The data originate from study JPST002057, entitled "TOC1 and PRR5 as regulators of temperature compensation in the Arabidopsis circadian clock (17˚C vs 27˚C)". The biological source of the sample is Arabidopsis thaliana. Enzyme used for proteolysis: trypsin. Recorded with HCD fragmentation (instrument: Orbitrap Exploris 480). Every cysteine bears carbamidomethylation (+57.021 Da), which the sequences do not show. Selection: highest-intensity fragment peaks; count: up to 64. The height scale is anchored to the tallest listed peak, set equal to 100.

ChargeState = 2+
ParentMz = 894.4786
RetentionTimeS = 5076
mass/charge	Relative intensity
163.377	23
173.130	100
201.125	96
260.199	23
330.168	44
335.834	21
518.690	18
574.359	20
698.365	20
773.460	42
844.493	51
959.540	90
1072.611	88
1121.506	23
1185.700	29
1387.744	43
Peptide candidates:
* SLEADSLLDAAQSNLLK, probability 90%
Modifications: none; Molecular formula: C76H130N20O29; Theoretical neutral mass: 1786.9313 Da; Precursor mass error: +6.4 ppm; Backbone bonds with an ion: 9 of 16; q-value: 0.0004; Measured neutral mass: 1786.943 Da; Order not fixed by the main ion series: S1-L2, D5-S6, L8-D9, A11-Q12, S13-L15, L16-K17
Assigned peaks: a2 (173.130); b2 (201.125); y2 (260.199); b3 (330.168); y5 (574.359); y7 (773.460); y8 (844.493); y10 (1072.611); y11 (1185.700); y13 (1387.744)